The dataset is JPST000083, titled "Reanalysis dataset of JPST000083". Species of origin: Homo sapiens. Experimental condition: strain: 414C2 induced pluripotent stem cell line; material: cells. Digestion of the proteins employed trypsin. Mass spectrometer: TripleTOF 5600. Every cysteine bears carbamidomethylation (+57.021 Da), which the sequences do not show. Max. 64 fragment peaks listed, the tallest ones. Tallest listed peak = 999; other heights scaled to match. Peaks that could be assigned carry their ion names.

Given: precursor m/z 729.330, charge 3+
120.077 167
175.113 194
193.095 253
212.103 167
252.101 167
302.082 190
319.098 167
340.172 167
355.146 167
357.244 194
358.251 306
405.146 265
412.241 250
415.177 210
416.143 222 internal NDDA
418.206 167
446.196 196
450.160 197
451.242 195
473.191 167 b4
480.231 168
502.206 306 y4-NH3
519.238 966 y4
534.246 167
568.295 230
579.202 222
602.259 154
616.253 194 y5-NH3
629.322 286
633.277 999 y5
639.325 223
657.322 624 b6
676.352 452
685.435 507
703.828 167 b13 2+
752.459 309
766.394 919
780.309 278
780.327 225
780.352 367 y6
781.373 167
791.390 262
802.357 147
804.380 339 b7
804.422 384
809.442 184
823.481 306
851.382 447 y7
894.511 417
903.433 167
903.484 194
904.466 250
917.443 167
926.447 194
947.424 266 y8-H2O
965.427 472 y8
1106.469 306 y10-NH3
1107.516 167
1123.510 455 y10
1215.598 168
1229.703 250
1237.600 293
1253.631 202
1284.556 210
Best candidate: KNDDALFVCGTNAFNPSCR (99%)
Formula: C91H140N28O31S2; Monoisotopic mass: 2184.9681 Da; Share of listed intensity explained: 35%; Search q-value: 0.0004; Taxon: Homo sapiens; Precursor neutral mass: 2184.968 Da; Residues the ladder does not order: K1-D4, A5-L6, V8-C9, G10-T11, P16-R19